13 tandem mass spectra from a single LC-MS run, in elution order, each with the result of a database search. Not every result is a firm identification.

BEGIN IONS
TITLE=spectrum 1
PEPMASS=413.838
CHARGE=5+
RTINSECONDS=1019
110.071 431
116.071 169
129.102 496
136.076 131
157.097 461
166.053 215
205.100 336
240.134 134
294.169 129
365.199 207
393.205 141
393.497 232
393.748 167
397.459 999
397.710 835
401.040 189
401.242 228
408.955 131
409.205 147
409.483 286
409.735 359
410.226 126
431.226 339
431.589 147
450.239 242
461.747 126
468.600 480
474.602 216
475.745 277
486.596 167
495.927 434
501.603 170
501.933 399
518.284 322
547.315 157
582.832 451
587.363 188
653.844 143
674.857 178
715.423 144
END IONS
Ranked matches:
#1 RHHPQVLSM(ox)KFKTGVKR, probability 60%
Assigned peaks: imm. H (110.071) | b2 (294.169) | precursor-CH4SO^5 (401.040) | precursor-CH4SO^5 isotope (401.242) | b3 (431.226) | y9-NH3^2 (547.315)

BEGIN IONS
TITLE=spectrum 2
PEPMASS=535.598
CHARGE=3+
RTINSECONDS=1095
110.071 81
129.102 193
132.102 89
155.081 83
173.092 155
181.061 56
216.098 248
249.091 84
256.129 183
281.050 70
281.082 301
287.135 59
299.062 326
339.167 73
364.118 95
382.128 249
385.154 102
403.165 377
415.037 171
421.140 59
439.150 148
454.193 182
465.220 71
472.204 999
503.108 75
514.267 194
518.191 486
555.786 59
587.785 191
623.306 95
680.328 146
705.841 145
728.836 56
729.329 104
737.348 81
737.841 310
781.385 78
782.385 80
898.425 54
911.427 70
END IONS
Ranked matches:
#1 SQAEKNRAAAM(ox)ANNL, probability 99%
Backbone bonds with an ion: 7 of 14 | Taxon: Homo sapiens
Assigned peaks: y1 (132.102) | b2 (216.098) | b3 (287.135) | b10^2 (514.267) | b11^2 (587.785) | b12^2 (623.306) | b13^2 (680.328) | b14-NH3^2 (728.836) | b14^2 (737.348)

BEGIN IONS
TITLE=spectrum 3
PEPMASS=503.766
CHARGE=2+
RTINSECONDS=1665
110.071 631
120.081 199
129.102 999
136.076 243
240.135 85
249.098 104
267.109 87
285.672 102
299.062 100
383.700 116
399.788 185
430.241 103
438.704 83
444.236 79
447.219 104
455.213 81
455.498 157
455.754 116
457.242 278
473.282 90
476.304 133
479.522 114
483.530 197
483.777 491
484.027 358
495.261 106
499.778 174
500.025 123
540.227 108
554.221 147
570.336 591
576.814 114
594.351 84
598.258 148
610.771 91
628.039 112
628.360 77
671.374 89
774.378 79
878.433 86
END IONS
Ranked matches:
#1 KGDIEKCLT, probability 90%
Backbone bonds with an ion: 4 of 8 | Taxon: Homo sapiens
Assigned peaks: b8^2 (444.236) | y4-NH3 (447.219) | precursor-NH3^2 (495.261) | b6 (671.374) | b7 (774.378) | y8 (878.433)

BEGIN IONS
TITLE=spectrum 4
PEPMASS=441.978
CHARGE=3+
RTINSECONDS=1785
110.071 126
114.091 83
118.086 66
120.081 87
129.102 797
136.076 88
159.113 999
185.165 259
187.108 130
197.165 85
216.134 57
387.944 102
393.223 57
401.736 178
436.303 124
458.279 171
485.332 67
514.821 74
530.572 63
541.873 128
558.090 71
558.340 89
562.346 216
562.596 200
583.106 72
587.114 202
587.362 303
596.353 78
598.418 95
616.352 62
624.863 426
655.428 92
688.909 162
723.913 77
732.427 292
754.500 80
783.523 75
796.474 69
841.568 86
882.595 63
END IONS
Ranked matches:
#1 KILKVIRKNLV, probability 45%
#2 KILKVIRKNIV, probability 45%
Assigned peaks under the best match: y1 (118.086) | precursor-NH3^3 (436.303) | y8^2 (485.332) | y9^2 (541.873) | y10^2 (598.418) | y7 (841.568)

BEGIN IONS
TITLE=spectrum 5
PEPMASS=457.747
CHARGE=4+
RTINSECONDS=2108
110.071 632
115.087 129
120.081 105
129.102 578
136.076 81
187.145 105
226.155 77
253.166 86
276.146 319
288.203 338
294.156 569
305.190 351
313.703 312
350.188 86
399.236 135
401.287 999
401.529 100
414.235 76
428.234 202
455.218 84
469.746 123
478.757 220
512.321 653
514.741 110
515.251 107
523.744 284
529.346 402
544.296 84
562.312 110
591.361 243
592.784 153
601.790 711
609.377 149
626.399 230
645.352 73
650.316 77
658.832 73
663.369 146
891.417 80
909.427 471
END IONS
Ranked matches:
#1 GVHPKQAHTMDPQLRL, probability 90%
Backbone bonds with an ion: 7 of 15 | Taxon: Homo sapiens
Assigned peaks: imm. H (110.071) | a2 (129.102) | internal PK (226.155) | b3-H2O (276.146) | y2 (288.203) | b3 (294.156) | y5-NH3^2 (305.190) | y5^2 (313.703) | y3 (401.287) | b11^3 (401.529) | b8^2 (428.234) | b9^2 (478.757) | y4-NH3 (512.321) | y4 (529.346) | internal PKQAH (562.312) | b11-H2O^2 (592.784) | b11^2 (601.790) | y5-NH3 (609.377) | y5 (626.399) | b12^2 (650.316)

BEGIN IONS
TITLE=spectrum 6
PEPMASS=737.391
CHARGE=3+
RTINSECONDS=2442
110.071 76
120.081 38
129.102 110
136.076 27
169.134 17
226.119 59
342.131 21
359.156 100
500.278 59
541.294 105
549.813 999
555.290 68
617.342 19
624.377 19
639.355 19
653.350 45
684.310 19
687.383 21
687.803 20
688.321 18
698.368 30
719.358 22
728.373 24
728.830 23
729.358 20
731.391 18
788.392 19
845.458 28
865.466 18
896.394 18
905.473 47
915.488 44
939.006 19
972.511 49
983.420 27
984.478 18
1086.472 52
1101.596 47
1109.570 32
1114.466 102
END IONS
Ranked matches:
#1 RKISSDLDGHPVPKQAFTDV, probability 90%
Backbone bonds with an ion: 7 of 19 | Taxon: Homo sapiens
Assigned peaks: imm. H (110.071) | imm. F (120.081) | b10^2 (555.290) | b12^2 (653.350) | b6 (687.383) | precursor-H2O^3 (731.391) | b16^2 (865.466) | y8 (905.473) | b8 (915.488) | b17^2 (939.006) | b9 (972.511) | y10 (1101.596) | b10 (1109.570)

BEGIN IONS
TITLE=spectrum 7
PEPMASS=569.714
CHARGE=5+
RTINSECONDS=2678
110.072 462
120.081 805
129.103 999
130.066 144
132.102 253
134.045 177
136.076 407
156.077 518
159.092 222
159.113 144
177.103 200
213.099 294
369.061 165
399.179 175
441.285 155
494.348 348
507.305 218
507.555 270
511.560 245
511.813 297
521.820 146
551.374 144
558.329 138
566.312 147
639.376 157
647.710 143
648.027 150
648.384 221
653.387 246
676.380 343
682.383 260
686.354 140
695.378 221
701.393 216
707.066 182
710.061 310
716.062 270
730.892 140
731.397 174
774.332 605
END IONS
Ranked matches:
#1 KLTRKANILTNRYKQEIGFGNWGH, probability 60%
Assigned peaks: imm. H (110.072) | imm. F (120.081) | imm. Y (136.076) | y1 (156.077) | imm. W (159.092) | y2 (213.099) | y3 (399.179) | precursor-NH3^5 (566.312) | b16^3 (653.387) | y7 (774.332)

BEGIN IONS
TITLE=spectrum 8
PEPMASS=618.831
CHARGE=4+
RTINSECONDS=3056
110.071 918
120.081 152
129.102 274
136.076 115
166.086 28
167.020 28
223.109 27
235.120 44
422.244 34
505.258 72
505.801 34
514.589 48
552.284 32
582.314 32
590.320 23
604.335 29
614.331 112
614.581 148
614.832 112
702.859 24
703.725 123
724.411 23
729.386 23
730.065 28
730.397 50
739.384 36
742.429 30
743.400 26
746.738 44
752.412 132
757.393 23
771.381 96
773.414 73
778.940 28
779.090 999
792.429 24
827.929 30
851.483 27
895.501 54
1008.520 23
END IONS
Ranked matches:
#1 HPEYRPKRPANQFVPRLYGF, probability 90%
Backbone bonds with an ion: 8 of 19 | Taxon: Homo sapiens
Assigned peaks: imm. H (110.071) | imm. F (120.081) | imm. Y (136.076) | y1 (166.086) | y2 (223.109) | b2 (235.120) | precursor-H2O^4 (614.331) | precursor-NH3^4 (614.581) | precursor-NH3^4 isotope (614.832) | y17^3 (703.725) | y18^3 (746.738) | y6 (752.412) | y19^3 (779.090) | y7 (851.483) | y15^2 (895.501)

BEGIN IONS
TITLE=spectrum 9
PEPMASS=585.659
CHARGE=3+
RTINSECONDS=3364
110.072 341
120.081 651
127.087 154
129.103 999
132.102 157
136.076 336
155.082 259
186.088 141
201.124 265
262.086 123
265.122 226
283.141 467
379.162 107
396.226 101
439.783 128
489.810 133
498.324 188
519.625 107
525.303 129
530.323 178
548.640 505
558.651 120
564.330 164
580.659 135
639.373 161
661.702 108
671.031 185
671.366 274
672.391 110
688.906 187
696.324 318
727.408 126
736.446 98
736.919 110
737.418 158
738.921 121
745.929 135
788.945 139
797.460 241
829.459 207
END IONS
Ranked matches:
#1 PGQLNADLRKLAVNM(ox)V, probability 99%
Backbone bonds with an ion: 8 of 15
Assigned peaks: a2 (127.087) | b2 (155.082) | y2-CH4SO (201.124) | y2 (265.122) | b3 (283.141) | y3 (379.162) | b4 (396.226) | y9-CH4SO^2 (498.324) | y9^2 (530.323) | precursor-CH4SO^3 (564.330) | b12^2 (639.373) | y12-H2O^2 (671.366) | b13^2 (688.906) | y13^2 (736.919) | b14-NH3^2 (737.418) | b14^2 (745.929) | y15-CH4SO^2 (797.460) | y15^2 (829.459)

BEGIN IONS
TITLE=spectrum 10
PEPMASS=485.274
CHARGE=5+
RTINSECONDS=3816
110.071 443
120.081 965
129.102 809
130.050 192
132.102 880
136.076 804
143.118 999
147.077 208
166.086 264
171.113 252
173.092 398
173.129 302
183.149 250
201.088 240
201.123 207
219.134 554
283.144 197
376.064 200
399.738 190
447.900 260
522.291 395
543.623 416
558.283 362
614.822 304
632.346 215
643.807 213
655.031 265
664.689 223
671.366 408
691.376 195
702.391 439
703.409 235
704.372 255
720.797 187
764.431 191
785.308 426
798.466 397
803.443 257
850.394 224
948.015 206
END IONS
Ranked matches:
#1 RNDSYTLHKILPNKVDPLVSL, probability 90%
Backbone bonds with an ion: 9 of 20 | Taxon: Homo sapiens
Assigned peaks: imm. H (110.071) | y1 (132.102) | imm. Y (136.076) | y2-H2O (201.123) | y2 (219.134) | b9^2 (558.283) | b10^2 (614.822) | b16^3 (632.346) | b17^3 (664.689) | b11^2 (671.366) | b18^3 (702.391) | b20^3 (764.431) | b7 (850.394) | b16^2 (948.015)

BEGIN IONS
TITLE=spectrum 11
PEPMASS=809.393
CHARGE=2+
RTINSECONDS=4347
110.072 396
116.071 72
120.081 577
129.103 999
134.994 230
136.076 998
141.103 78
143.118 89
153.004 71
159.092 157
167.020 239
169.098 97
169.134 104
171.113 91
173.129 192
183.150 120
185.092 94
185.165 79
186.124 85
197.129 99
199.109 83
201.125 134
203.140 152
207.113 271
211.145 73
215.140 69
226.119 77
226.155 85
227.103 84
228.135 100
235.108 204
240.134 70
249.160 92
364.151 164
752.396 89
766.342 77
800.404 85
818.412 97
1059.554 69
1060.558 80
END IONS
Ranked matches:
#1 AYEAPSLATGYGAYLA, probability 60%
Assigned peaks: imm. Y (136.076) | y2 (203.140) | a2 (207.113) | b2 (235.108) | b3 (364.151) | precursor-H2O^2 (800.404)

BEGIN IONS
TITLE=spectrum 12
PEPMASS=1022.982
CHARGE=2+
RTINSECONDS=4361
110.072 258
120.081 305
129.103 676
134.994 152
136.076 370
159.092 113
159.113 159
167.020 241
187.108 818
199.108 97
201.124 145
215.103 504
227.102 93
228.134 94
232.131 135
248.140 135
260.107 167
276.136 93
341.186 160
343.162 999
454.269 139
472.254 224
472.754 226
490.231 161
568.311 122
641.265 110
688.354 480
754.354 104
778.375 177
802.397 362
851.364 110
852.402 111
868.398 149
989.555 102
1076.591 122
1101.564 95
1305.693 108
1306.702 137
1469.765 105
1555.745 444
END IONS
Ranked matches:
#1 DVQFPENNWINPDKLSE, probability 90%
Backbone bonds with an ion: 6 of 16 | Taxon: Homo sapiens
Assigned peaks: imm. F (120.081) | imm. W (159.092) | a2 (187.108) | internal PE-CO (199.108) | internal LS (201.124) | b2 (215.103) | internal PE (227.102) | internal VQ (228.134) | internal QF-CO (248.140) | internal QF (276.136) | b3 (343.162) | internal PDKL (454.269) | internal VQFP (472.254) | b4 (490.231) | internal PENNW (641.265) | y6 (688.354) | internal PENNWI (754.354) | y13^2 (778.375) | y7 (802.397) | y9 (1101.564) | y13 (1555.745)

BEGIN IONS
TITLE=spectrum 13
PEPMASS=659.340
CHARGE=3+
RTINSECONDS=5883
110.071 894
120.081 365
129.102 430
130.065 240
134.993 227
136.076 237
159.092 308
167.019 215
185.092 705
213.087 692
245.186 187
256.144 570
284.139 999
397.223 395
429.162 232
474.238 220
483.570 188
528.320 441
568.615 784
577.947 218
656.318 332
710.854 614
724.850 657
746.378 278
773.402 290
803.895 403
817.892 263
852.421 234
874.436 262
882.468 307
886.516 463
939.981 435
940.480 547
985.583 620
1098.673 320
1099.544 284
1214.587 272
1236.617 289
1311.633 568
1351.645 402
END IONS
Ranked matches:
#1 PDTDWARLLQDHPWLL, probability 90%
Backbone bonds with an ion: 6 of 15 | Taxon: Homo sapiens
Assigned peaks: imm. H (110.071) | imm. W (159.092) | a2 (185.092) | b2 (213.087) | y2 (245.186) | internal PWL (397.223) | b4 (429.162) | y4 (528.320) | b11^2 (656.318) | b12^2 (724.850) | y14^2 (882.468) | y15^2 (939.981) | y15^2 isotope (940.480) | b11 (1311.633)

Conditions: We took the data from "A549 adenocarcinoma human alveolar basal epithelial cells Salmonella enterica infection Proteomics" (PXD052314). The study covers Escherichia coli and Homo sapiens. The study asks whether proteasome-derived peptides act as antimicrobial defense peptides and how proteasome composition changes during bacterial infection. A549 lung epithelial cells were infected with Salmonella enterica for 1 or 4 hours in triplicate and analysed by whole-cell shotgun proteomics, peptidomics of proteasome-derived peptides (MAPP) and proteasome pull-down proteomics. Recorded for this sample: strain: A549; material: cells. Was there a digestion step? No, the peptides were measured without protease treatment. MS instrument: Orbitrap Exploris 480 | fragmentation: HCD.